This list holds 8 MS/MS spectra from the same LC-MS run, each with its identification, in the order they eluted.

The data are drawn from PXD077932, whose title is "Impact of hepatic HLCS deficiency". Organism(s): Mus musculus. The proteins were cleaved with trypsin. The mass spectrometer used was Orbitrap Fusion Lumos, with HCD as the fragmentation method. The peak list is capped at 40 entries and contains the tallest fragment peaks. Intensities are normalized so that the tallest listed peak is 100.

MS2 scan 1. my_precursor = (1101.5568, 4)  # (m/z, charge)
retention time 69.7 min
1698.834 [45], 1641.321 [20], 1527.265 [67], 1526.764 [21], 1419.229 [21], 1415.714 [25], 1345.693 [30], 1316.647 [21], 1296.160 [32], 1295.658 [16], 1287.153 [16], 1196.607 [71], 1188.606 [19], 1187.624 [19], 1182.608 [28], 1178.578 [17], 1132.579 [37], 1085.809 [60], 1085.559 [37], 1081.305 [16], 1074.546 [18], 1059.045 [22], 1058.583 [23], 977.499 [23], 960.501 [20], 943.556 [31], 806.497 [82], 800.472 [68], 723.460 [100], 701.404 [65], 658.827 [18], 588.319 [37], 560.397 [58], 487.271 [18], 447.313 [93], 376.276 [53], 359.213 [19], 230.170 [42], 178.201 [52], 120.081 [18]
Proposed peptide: [+229.1629]-EGATLVC[+57.0215]GGNQVPRPGFFFQPTVFTDVEDHM[+15.9949]YIAK[+229.1629] picked at isotope +1
Confidence in the match: probable, 95%
Precursor neutral mass: 4402.198 Da (M+1 peak)
Peaks accounted for:
1698.834 [45] n/a, 1641.321 [20] n/a, 1527.265 [67] b26^2 13C, 1526.764 [21] b26^2, 1419.229 [21] n/a, 1415.714 [25] b12, 1345.693 [30] n/a, 1316.647 [21] b11, 1296.160 [32] b22^2 13C, 1295.658 [16] b22^2, 1287.153 [16] b22-17^2, 1196.607 [71] b20^2, 1188.606 [19] n/a, 1187.624 [19] y8-64, 1182.608 [28] n/a, 1178.578 [17] n/a, 1132.579 [37] b19^2, 1085.809 [60] n/a, 1085.559 [37] n/a, 1081.305 [16] n/a, 1074.546 [18] b9, 1059.045 [22] b18^2, 1058.583 [23] y7-64, 977.499 [23] n/a, 960.501 [20] b7, 943.556 [31] y6-64, 806.497 [82] y5-64, 800.472 [68] b6, 723.460 [100] y4, 701.404 [65] b5, 658.827 [18] n/a, 588.319 [37] b4, 560.397 [58] y3, 487.271 [18] b3, 447.313 [93] y2, 376.276 [53] y1, 359.213 [19] b1, 230.170 [42] tag ion, 178.201 [52] n/a, 120.081 [18] immonium F

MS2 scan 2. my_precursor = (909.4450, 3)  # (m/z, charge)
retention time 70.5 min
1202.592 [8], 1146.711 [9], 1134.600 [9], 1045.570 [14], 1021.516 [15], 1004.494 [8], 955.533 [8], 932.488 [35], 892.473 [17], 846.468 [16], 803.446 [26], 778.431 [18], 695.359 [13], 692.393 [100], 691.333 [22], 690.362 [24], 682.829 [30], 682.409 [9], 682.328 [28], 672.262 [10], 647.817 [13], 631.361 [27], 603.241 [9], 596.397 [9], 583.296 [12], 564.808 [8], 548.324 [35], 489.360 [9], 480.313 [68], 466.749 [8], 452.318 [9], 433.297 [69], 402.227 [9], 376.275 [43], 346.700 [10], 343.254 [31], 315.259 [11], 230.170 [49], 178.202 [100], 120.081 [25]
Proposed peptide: [+229.1629]-LHPDPGTW[+31.9898]ESFLENFM[+15.9949]DGK[+229.1629]
Confidence in the match: probable, 85%
Runners-up: another sequence or form [unlikely, 15%]
Precursor mass error: +1.2 ppm
Precursor neutral mass: 2725.313 Da
Peaks accounted for:
1202.592 [8] n/a, 1146.711 [9] n/a, 1134.600 [9] y8-64, 1045.570 [14] n/a, 1021.516 [15] y7-64, 1004.494 [8] n/a, 955.533 [8] n/a, 932.488 [35] n/a, 892.473 [17] y6-64, 846.468 [16] b6, 803.446 [26] n/a, 778.431 [18] y5-64, 695.359 [13] y4, 692.393 [100] b4, 691.333 [22] b10^2, 690.362 [24] n/a, 682.829 [30] b10-18^2 13C, 682.409 [9] n/a, 682.328 [28] b10-18^2, 672.262 [10] n/a, 647.817 [13] b9^2, 631.361 [27] y4-64, 603.241 [9] internal-PGTW[+31.9898]E, 596.397 [9] n/a, 583.296 [12] b8^2, 564.808 [8] n/a, 548.324 [35] y3, 489.360 [9] n/a, 480.313 [68] b2, 466.749 [8] n/a, 452.318 [9] a2, 433.297 [69] y2, 402.227 [9] n/a, 376.275 [43] y1, 346.700 [10] b4^2, 343.254 [31] b1, 315.259 [11] a1, 230.170 [49] tag ion, 178.202 [100] n/a, 120.081 [25] immonium F

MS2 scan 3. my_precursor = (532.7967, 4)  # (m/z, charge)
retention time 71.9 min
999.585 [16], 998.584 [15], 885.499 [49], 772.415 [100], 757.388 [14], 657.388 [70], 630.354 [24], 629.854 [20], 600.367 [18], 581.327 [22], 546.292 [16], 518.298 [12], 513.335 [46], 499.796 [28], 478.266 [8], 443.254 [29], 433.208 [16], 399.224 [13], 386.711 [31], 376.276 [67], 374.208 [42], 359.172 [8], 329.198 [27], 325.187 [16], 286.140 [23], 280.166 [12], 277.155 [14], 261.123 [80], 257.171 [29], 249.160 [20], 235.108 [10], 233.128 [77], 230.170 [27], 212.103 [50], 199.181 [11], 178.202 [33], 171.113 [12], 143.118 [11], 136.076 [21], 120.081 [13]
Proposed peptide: LGLDFPNLPYLIDGSHK[+229.1629]
Confidence in the match: confident, 99%
Precursor mass error: +0.5 ppm
Precursor neutral mass: 2127.158 Da
Peaks accounted for:
999.585 [16] y7 13C, 998.584 [15] y7, 885.499 [49] y6, 772.415 [100] y5, 757.388 [14] b7, 657.388 [70] y4, 630.354 [24] y9^2 13C, 629.854 [20] y9^2, 600.367 [18] y3, 581.327 [22] y8^2, 546.292 [16] b5, 518.298 [12] a5, 513.335 [46] y2, 499.796 [28] y7^2, 478.266 [8] n/a, 443.254 [29] y6^2, 433.208 [16] internal-GLDF, 399.224 [13] b4, 386.711 [31] y5^2, 376.276 [67] y1, 374.208 [42] internal-LPY, 359.172 [8] internal-FPN, 329.198 [27] y4^2, 325.187 [16] internal-PNL, 286.140 [23] internal-GLD, 280.166 [12] n/a, 277.155 [14] internal-YL, 261.123 [80] internal-PY, 257.171 [29] y2^2, 249.160 [20] internal-YL-28, 235.108 [10] n/a, 233.128 [77] internal-PY-28, 230.170 [27] tag ion, 212.103 [50] internal-PN, 199.181 [11] n/a, 178.202 [33] n/a, 171.113 [12] b2, 143.118 [11] a2, 136.076 [21] immonium Y, 120.081 [13] immonium F

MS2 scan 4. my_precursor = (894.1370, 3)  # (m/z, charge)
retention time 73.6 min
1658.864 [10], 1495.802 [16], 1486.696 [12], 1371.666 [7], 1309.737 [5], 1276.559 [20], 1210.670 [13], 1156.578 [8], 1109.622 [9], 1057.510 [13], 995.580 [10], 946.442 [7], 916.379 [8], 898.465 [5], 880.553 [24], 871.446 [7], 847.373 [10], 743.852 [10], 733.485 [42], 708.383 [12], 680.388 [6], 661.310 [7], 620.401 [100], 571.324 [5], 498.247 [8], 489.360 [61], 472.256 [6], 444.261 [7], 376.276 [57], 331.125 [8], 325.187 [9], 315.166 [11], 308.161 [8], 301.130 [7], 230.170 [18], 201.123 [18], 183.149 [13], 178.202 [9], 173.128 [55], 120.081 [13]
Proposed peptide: SINPLGGFVHYGEVTNDFIMLK[+229.1629]
Confidence in the match: confident, 99%
Precursor mass error: -1.6 ppm
Precursor neutral mass: 2679.389 Da
Peaks accounted for:
1658.864 [10] y12, 1495.802 [16] y11, 1486.696 [12] n/a, 1371.666 [7] b13, 1309.737 [5] y9, 1276.559 [20] n/a, 1210.670 [13] y8, 1156.578 [8] n/a, 1109.622 [9] y7, 1057.510 [13] n/a, 995.580 [10] y6, 946.442 [7] n/a, 916.379 [8] n/a, 898.465 [5] y13^2, 880.553 [24] y5, 871.446 [7] n/a, 847.373 [10] n/a, 743.852 [10] n/a, 733.485 [42] y4, 708.383 [12] n/a, 680.388 [6] n/a, 661.310 [7] n/a, 620.401 [100] y3, 571.324 [5] internal-PLGGFV, 498.247 [8] n/a, 489.360 [61] y2, 472.256 [6] internal-PLGGF, 444.261 [7] n/a, 376.276 [57] y1, 331.125 [8] internal-TND, 325.187 [9] internal-INP, 315.166 [11] b3, 308.161 [8] n/a, 301.130 [7] internal-HY, 230.170 [18] tag ion, 201.123 [18] b2, 183.149 [13] n/a, 178.202 [9] n/a, 173.128 [55] a2, 120.081 [13] immonium F

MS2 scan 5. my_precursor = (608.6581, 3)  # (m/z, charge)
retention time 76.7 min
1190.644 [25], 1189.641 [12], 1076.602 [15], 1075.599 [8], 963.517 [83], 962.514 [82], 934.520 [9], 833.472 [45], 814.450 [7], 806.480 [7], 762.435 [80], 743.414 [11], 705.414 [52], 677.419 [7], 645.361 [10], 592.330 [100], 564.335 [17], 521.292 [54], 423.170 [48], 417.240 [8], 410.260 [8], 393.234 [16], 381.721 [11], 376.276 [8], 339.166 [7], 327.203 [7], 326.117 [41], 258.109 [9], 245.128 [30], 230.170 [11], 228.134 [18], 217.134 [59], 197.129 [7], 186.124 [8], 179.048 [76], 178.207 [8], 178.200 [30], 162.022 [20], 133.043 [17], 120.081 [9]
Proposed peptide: [+229.1629]-YQALGAELNVLPFC[+57.0215]
Confidence in the match: confident, 99%
Precursor mass error: +1.9 ppm
Precursor neutral mass: 1822.952 Da
Peaks accounted for:
1190.644 [25] n/a, 1189.641 [12] b9, 1076.602 [15] n/a, 1075.599 [8] b8, 963.517 [83] b7 13C, 962.514 [82] b7, 934.520 [9] a7, 833.472 [45] b6, 814.450 [7] n/a, 806.480 [7] n/a, 762.435 [80] b5, 743.414 [11] n/a, 705.414 [52] b4, 677.419 [7] a4, 645.361 [10] n/a, 592.330 [100] b3, 564.335 [17] a3, 521.292 [54] b2, 423.170 [48] y3, 417.240 [8] n/a, 410.260 [8] n/a, 393.234 [16] b1, 381.721 [11] n/a, 376.276 [8] n/a, 339.166 [7] n/a, 327.203 [7] internal-LNV, 326.117 [41] y2, 258.109 [9] internal-GAE, 245.128 [30] internal-PF, 230.170 [11] tag ion, 228.134 [18] internal-LN, 217.134 [59] internal-PF-28, 197.129 [7] n/a, 186.124 [8] n/a, 179.048 [76] y1, 178.207 [8] n/a, 178.200 [30] n/a, 162.022 [20] n/a, 133.043 [17] immonium C(cam), 120.081 [9] immonium F

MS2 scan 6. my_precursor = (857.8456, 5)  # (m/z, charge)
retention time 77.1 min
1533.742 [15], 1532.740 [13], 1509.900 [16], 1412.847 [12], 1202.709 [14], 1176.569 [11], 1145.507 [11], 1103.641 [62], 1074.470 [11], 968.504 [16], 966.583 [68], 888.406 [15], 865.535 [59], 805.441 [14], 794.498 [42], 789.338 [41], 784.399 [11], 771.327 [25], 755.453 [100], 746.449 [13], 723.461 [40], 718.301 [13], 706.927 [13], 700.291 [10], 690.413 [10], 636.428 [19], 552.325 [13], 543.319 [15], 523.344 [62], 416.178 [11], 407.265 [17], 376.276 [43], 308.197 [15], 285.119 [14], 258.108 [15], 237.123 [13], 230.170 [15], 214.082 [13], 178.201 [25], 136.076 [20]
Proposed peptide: SGSAADTQAVADAVTYQLGFHSIELNEPPLVHTAASLFK[+229.1629]
Confidence in the match: probable, 90%
Precursor mass error: +0.2 ppm
Precursor neutral mass: 4284.192 Da
Peaks accounted for:
1533.742 [15] b30-17^2, 1532.740 [13] n/a, 1509.900 [16] y12, 1412.847 [12] y11, 1202.709 [14] y9, 1176.569 [11] n/a, 1145.507 [11] b13, 1103.641 [62] y8, 1074.470 [11] b12, 968.504 [16] n/a, 966.583 [68] y7, 888.406 [15] b10, 865.535 [59] y6, 805.441 [14] n/a, 794.498 [42] y5, 789.338 [41] b9, 784.399 [11] n/a, 771.327 [25] b9-18, 755.453 [100] y12^2, 746.449 [13] y12-18^2, 723.461 [40] y4, 718.301 [13] b8, 706.927 [13] y11^2, 700.291 [10] b8-18, 690.413 [10] n/a, 636.428 [19] y3, 552.325 [13] y8^2, 543.319 [15] y8-18^2, 523.344 [62] y2, 416.178 [11] internal-ADTQ, 407.265 [17] internal-PPLV, 376.276 [43] y1, 308.197 [15] internal-PPL, 285.119 [14] b4-18, 258.108 [15] internal-AAD, 237.123 [13] n/a, 230.170 [15] tag ion, 214.082 [13] b3-18, 178.201 [25] n/a, 136.076 [20] immonium Y

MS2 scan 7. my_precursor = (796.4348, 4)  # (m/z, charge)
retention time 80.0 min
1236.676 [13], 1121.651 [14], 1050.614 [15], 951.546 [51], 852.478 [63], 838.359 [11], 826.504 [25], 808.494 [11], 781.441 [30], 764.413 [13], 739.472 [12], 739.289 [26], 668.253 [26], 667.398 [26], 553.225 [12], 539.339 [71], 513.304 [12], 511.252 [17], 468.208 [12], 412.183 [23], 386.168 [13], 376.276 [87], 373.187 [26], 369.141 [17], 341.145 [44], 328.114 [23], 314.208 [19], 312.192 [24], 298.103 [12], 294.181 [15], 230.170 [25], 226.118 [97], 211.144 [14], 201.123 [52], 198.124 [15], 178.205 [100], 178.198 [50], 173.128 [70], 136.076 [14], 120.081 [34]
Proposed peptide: TVLLSLQALLAAAEPDDPQDAVVANQYK[+229.1629]
Confidence in the match: probable, 90%
Precursor mass error: +0.9 ppm
Precursor neutral mass: 3181.710 Da
Peaks accounted for:
1236.676 [13] y9, 1121.651 [14] y8, 1050.614 [15] y7, 951.546 [51] y6, 852.478 [63] y5, 838.359 [11] n/a, 826.504 [25] b8, 808.494 [11] b8-18, 781.441 [30] y4, 764.413 [13] y4-17, 739.472 [12] n/a, 739.289 [26] n/a, 668.253 [26] internal-PDDPQD, 667.398 [26] y3, 553.225 [12] internal-PDDPQ, 539.339 [71] y2, 513.304 [12] n/a, 511.252 [17] internal-PQDAV, 468.208 [12] n/a, 412.183 [23] internal-PQDA, 386.168 [13] n/a, 376.276 [87] y1, 373.187 [26] n/a, 369.141 [17] n/a, 341.145 [44] internal-DPQ, 328.114 [23] internal-PDD, 314.208 [19] b3, 312.192 [24] n/a, 298.103 [12] n/a, 294.181 [15] n/a, 230.170 [25] tag ion, 226.118 [97] internal-PQ, 211.144 [14] n/a, 201.123 [52] b2, 198.124 [15] internal-PQ-28, 178.205 [100] n/a, 178.198 [50] n/a, 173.128 [70] a2, 136.076 [14] immonium Y, 120.081 [34] n/a

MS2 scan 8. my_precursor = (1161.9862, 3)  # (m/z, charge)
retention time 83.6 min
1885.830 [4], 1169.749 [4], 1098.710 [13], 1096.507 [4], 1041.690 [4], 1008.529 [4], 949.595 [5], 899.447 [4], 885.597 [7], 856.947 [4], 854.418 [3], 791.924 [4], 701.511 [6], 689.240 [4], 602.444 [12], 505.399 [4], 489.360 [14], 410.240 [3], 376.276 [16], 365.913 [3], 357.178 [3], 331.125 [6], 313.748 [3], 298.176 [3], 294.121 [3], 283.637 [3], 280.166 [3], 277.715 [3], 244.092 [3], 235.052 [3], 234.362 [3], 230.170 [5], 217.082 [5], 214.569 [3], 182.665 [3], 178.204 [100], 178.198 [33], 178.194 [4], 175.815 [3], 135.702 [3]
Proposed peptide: SENVQDLLLLDVTPLSLGIETAGGVM[+15.9949]TVLIK[+229.1629]
Confidence in the match: probable, 90%
Precursor mass error: +0.2 ppm
Precursor neutral mass: 3482.937 Da
Peaks accounted for:
1885.830 [4] n/a, 1169.749 [4] y10-64, 1098.710 [13] y9-64, 1096.507 [4] n/a, 1041.690 [4] y8-64, 1008.529 [4] n/a, 949.595 [5] y6, 899.447 [4] b8, 885.597 [7] y6-64, 856.947 [4] n/a, 854.418 [3] n/a, 791.924 [4] n/a, 701.511 [6] y4, 689.240 [4] n/a, 602.444 [12] y3, 505.399 [4] n/a, 489.360 [14] y2, 410.240 [3] n/a, 376.276 [16] y1, 365.913 [3] n/a, 357.178 [3] internal-QDL, 331.125 [6] b3, 313.748 [3] n/a, 298.176 [3] internal-VTP, 294.121 [3] n/a, 283.637 [3] n/a, 280.166 [3] internal-VTP-18, 277.715 [3] n/a, 244.092 [3] n/a, 235.052 [3] n/a, 234.362 [3] n/a, 230.170 [5] tag ion, 217.082 [5] b2, 214.569 [3] n/a, 182.665 [3] n/a, 178.204 [100] n/a, 178.198 [33] n/a, 178.194 [4] n/a, 175.815 [3] n/a, 135.702 [3] n/a